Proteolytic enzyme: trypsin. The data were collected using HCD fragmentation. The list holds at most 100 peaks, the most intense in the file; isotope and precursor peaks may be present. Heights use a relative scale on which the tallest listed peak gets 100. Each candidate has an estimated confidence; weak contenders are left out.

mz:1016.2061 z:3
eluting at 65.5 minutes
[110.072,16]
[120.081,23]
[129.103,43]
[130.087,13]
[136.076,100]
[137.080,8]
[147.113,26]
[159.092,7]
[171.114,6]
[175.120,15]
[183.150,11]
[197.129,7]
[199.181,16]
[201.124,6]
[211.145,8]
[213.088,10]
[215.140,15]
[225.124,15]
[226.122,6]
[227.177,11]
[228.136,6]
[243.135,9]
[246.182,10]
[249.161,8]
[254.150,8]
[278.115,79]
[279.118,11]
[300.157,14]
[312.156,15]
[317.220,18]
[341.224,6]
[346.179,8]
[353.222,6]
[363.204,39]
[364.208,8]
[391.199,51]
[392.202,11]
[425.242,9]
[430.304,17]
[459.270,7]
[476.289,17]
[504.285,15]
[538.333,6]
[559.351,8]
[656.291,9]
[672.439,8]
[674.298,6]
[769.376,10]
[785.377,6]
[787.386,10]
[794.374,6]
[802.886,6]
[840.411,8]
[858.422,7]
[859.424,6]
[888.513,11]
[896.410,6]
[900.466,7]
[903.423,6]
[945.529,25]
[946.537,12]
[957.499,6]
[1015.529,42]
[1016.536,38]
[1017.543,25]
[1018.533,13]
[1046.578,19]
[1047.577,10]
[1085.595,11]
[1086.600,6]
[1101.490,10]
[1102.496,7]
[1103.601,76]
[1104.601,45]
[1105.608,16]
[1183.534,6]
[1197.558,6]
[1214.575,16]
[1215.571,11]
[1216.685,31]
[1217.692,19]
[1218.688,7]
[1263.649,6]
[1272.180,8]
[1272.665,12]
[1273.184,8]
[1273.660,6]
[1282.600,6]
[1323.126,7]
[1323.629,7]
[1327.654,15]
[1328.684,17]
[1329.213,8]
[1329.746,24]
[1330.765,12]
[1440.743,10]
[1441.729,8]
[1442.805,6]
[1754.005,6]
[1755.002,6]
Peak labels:
| m/z | ion |
|---|---|
| 129.10 | y_1-H2O |
| 130.09 | y_1-NH3 |
| 136.08 | Imm-Y |
| 137.08 | Imm-Y isotope |
| 147.11 | y_1 |
| 171.11 | internal-IG |
| 199.18 | internal-IL-CO |
| 201.12 | internal-LS |
| 213.09 | internal-PD |
| 215.14 | internal-EL-CO |
| 225.12 | internal-EL-H2O |
| 227.18 | internal-IL |
| 243.14 | internal-EL |
| 246.18 | y_2 |
| 278.12 | b_3 |
| 279.12 | b_3 isotope |
| 312.16 | internal-PDV |
| 317.22 | y_3 |
| 363.20 | a_4 |
| 364.21 | a_4 isotope |
| 391.20 | b_4 |
| 392.20 | b_4 isotope |
| 425.24 | internal-PDVI |
| 430.30 | y_4 |
| 476.29 | a_5 |
| 504.29 | b_5 |
| 559.35 | y_5 |
| 672.44 | y_6 |
| 794.37 | b_16-NH3++ |
| 802.89 | b_16++ |
| 888.51 | y_8 |
| 945.53 | y_9 |
| 946.54 | y_9 isotope |
| 1046.58 | y_10 |
| 1047.58 | y_10 isotope |
| 1085.60 | y_11-H2O |
| 1086.60 | y_11-H2O isotope |
| 1103.60 | y_11 |
| 1104.60 | y_11 isotope |
| 1105.61 | y_11 2nd isotope |
| 1216.69 | y_12 |
| 1217.69 | y_12 isotope |
| 1218.69 | y_12 2nd isotope |
| 1263.65 | y_25-NH3++ |
| 1272.18 | y_25++ |
| 1754.01 | y_17 |
| 1755.00 | y_17 isotope |
Putative IDs: {"GGYILSDNSSGNKPDVILIGTGSELEIAVK": 0.99}
Modified residues: none | Chemical formula: C133H220N34O47 | Theoretical neutral mass: 3045.5870 Da | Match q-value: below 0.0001 | Stretches of unproven order: G1-Y3, S6-K13, P14-V16, S23-E24